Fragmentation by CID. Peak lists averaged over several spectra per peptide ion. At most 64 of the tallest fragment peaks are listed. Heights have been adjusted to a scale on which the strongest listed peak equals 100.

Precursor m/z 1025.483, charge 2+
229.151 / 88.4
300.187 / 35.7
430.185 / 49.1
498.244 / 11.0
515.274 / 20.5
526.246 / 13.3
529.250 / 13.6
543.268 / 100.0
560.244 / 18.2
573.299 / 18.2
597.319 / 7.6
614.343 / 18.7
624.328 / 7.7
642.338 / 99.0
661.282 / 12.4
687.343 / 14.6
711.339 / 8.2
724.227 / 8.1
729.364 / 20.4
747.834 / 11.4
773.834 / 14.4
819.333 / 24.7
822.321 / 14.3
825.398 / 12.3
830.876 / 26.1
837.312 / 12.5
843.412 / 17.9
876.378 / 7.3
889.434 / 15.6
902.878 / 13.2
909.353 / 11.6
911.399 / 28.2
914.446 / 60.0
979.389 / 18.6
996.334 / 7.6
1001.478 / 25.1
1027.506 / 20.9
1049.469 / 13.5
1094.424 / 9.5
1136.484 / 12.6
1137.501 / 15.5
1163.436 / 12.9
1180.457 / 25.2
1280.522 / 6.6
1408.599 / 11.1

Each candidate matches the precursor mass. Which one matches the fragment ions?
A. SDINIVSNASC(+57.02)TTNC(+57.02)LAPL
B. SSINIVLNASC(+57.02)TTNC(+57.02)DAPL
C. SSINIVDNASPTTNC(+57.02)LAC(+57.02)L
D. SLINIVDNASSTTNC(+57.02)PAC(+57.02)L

Candidate A.

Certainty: almost certain, 99%
Fragment assignments: b5 543.268 | b6 642.338 | y2 229.151 | b9 914.446 | b4 430.185 | y3 300.187 | b10 1001.478 | a5 515.274 | b7 729.364 | a6 614.343 | y5 573.299 | b8 843.412 | y8 889.434 | y10 13C 1137.501 | y6 687.343 | y9 1049.469 | b5-NH3 526.246 | y10 1136.484 | b8-H2O 825.398 | y13 1408.599 | b6-H2O 624.328